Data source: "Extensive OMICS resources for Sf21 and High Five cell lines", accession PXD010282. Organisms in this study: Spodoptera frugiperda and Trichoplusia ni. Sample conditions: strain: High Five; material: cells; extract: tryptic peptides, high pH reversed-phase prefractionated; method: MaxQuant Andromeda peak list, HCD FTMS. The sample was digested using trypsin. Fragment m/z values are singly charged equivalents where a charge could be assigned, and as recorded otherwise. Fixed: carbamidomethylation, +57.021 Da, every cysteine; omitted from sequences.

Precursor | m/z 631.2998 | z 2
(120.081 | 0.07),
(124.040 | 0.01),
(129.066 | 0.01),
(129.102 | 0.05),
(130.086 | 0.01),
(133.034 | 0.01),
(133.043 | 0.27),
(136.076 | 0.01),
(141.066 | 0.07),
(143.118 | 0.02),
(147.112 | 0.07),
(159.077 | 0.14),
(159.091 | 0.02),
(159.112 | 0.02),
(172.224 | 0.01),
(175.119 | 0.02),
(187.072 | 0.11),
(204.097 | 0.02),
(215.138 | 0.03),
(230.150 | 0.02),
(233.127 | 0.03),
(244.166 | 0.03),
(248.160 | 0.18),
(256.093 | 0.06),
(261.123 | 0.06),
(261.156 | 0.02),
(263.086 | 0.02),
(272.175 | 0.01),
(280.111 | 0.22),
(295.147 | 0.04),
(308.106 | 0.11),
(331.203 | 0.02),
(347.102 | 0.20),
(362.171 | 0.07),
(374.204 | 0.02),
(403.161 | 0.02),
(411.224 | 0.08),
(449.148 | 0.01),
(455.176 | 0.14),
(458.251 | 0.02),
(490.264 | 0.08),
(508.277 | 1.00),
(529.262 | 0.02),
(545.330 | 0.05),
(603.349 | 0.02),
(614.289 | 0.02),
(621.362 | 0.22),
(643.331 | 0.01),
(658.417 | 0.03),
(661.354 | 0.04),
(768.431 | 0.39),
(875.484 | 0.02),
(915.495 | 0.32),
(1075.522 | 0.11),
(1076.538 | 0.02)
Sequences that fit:
- GECFFLPYTK, 0.99
Modified residues: only the fixed ones
Chemical formula: C60H84N12O16S
Bond coverage: 8 of 9
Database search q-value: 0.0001
Ions assigned:
immonium F: 120.08
y(1)-H2O: 129.10
y(1)-NH3: 130.09
immonium C(cam): 133.04
immonium Y: 136.08
y(1): 147.11
a(2): 159.08
b(2): 187.07
y(2)-H2O: 230.15
int PY-CO: 233.13
y(2): 248.16
int PY: 261.12
int CF-CO: 280.11
int CF: 308.11
b(3): 347.10
int PYT: 362.17
y(3): 411.22
int CFF: 455.18
y(7)^2: 458.25
y(4)-H2O: 490.26
y(4): 508.28
y(8)-H2O^2: 529.26
y(5)-H2O: 603.35
y(5): 621.36
y(6): 768.43
y(7): 915.50
y(8): 1075.52